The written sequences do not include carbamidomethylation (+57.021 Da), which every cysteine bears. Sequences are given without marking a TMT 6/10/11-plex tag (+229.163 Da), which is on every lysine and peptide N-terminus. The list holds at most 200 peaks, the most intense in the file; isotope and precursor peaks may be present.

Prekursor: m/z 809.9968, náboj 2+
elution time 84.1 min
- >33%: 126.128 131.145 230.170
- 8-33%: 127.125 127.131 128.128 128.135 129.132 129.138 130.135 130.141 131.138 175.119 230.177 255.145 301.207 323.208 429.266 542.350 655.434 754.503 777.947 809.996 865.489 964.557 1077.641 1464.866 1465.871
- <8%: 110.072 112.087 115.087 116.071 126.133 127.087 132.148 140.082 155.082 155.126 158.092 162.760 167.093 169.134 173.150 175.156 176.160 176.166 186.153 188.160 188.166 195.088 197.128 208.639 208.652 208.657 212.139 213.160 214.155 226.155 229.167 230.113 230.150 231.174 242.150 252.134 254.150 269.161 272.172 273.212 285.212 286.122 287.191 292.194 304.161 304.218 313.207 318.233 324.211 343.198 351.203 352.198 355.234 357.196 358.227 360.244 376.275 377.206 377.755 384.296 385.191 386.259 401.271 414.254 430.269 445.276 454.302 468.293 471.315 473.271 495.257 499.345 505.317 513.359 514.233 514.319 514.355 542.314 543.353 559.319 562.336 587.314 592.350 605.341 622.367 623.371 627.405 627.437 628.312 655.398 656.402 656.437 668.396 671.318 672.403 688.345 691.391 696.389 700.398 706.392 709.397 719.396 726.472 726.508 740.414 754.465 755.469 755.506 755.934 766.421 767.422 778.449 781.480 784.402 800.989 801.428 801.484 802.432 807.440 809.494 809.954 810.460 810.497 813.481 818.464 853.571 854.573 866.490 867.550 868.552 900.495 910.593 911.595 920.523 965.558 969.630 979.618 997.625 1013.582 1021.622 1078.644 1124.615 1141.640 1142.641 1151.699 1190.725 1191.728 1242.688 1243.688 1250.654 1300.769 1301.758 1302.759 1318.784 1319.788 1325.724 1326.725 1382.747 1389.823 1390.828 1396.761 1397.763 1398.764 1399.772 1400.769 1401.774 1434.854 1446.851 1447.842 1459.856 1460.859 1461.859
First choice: AQLLVVGSPGPVPR (confident, 99%)
Modified residues: only the fixed ones; Monoisotopic mass: 1617.9769 Da; Explained intensity: 66%; Backbone bonds with an ion: 11 of 13; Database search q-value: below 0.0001; Species: Homo sapiens; Residues the ladder does not order: P9-G10, P11-V12
Annotation: imm. R-17 (112.087), tag reporter (126.128), tag reporter (126.133), int. PG-28 (127.087), tag reporter (127.125), tag reporter (127.131), tag reporter (128.128), tag reporter (128.135), tag reporter (129.132), tag reporter (129.138), tag reporter (130.135), tag reporter (130.141), tag reporter (131.138), tag reporter (131.145), tag reporter isotope (132.148), int. PG (155.082), y1-17 (158.092), int. PV-28 (169.134), y1 (175.119), int. PV (197.128), int. LV (213.160), int. QL-28 (214.155), cleaved tag (230.170), cleaved tag isotope (231.174), int. QL (242.150), int. PGP (252.134), int. GPV (254.150), y2-17 (255.145), y2 (272.172), a1 (273.212), b1 (301.207), int. VVGS (343.198), int. PGPV (351.203), int. QLL (355.234), a2 (401.271), b2 (429.266), b2 isotope (430.269), int. QLLV (454.302), y4 (468.293), a3 (514.355), b3 (542.350), b3 isotope (543.353), y6-17 (605.341), y6 (622.367), y6 isotope (623.371), a4 (627.437), b4 (655.434), b4 isotope (656.437), y7-18 (691.391), y7 (709.397), a5 (726.508), b5 (754.503), b5 isotope (755.506), y8 (766.421), y8 isotope (767.422), prec-18^2+ (800.989), prec-17^2+ (801.484), prec^2+ (809.996), prec^2+ isotope (810.497), b6 (853.571), b6 isotope (854.573), y9 (865.489), y9 isotope (866.490), b7 (910.593), b7 isotope (911.595), y10 (964.557), y10 isotope (965.558), a8 (969.630), b8-18 (979.618), b8 (997.625), y11 (1077.641), y11 isotope (1078.644), b10 (1151.699), y12 (1190.725), y12 isotope (1191.728), y13-18 (1300.769), y13-17 (1301.758), y13-17 isotope (1302.759), y13 (1318.784), y13 isotope (1319.788)

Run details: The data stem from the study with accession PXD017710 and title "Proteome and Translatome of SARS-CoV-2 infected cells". Derived from Homo sapiens. Experimental condition: run type: fraction series; material: cells; fraction: 7. Proteins were subjected to digestion with trypsin. Recorded with HCD fragmentation (instrument: Q Exactive HF).